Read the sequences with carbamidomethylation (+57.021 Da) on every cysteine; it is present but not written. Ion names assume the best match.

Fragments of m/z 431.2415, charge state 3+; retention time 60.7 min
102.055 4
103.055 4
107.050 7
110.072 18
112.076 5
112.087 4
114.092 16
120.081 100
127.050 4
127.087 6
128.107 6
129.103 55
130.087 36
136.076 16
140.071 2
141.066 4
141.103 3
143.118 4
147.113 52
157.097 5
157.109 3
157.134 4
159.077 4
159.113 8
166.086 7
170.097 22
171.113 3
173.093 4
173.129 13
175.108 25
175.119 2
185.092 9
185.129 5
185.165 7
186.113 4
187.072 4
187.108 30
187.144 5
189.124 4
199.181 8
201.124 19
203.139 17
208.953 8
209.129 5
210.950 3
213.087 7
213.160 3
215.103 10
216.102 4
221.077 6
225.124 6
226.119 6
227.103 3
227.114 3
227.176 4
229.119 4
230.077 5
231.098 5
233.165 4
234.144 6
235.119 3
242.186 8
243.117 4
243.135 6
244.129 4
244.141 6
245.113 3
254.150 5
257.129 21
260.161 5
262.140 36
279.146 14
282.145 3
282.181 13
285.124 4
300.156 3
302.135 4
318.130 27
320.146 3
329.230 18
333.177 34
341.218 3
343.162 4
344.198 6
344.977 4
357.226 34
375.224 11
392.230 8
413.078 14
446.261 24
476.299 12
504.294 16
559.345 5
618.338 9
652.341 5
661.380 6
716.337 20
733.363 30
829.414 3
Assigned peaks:
* 120.081 = Imm-F
* 129.103 = y1-H2O
* 147.113 = y1
* 130.087 = y1-NH3
* 262.140 = y2
* 357.226 = b3
* 333.177 = y3
* 733.363 = b6
* 446.261 = y4
* 716.337 = b6-NH3
* 329.230 = a3
* 504.294 = b4
* 476.299 = a4
* 618.338 = b5
* 244.141 = b2
* 559.345 = y5
* 343.162 = int NDL
* 244.129 = y2-H2O
* 112.087 = Imm-R-NH3
* 300.156 = int IAD
* 227.114 = b2-NH3
* 829.414 = b7-NH3
* 245.113 = y2-NH3
Proposed peptide: RSLFNDLIADK (prob. 99%)
Modifications: none | Molecular formula: C57H94N16O18 | Precursor mass error: +7.3 ppm | Explained intensity: 47% | Source protein: Alpha-2-macroglobulin (A2M, F6QAD8) | Protein positions: 71-81 | Neutral mass: 1290.703 Da | Order not fixed by the main ion series: R1-S2

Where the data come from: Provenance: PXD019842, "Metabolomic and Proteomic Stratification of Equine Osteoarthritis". The analysed material came from Equus caballus. Conditions of this sample: material: synovial fluid; extract: ProteoMiner depleted. Digestion of the proteins employed trypsin. Recorded on Q Exactive.